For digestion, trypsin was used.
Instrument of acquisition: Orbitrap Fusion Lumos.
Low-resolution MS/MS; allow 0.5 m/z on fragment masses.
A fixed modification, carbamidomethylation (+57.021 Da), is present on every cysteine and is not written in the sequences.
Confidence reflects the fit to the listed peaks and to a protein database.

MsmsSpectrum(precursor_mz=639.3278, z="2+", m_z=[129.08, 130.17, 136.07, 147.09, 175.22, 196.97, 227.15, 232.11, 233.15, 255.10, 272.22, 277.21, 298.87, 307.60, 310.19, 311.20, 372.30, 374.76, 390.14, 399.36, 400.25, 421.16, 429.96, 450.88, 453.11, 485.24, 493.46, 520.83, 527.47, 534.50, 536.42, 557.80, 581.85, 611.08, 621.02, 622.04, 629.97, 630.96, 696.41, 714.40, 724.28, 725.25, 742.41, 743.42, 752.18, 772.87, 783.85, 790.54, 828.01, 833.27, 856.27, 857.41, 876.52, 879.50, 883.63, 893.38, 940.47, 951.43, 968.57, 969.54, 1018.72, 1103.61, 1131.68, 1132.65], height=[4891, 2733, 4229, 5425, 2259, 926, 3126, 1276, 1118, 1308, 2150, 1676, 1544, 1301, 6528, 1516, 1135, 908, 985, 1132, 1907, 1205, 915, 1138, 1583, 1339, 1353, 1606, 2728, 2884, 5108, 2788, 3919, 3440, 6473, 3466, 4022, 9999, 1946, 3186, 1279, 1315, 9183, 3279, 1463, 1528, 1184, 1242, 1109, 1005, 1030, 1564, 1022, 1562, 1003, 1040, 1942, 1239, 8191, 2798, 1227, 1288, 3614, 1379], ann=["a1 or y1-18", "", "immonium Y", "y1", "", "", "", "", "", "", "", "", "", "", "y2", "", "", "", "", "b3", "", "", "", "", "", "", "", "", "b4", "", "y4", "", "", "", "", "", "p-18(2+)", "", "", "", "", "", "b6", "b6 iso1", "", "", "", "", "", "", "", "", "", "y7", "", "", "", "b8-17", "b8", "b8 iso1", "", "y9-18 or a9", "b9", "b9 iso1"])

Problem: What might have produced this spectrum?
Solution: RLEQSQPEYK [secure, 99%]

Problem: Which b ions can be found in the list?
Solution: b3, b4, b6, b8 and b9.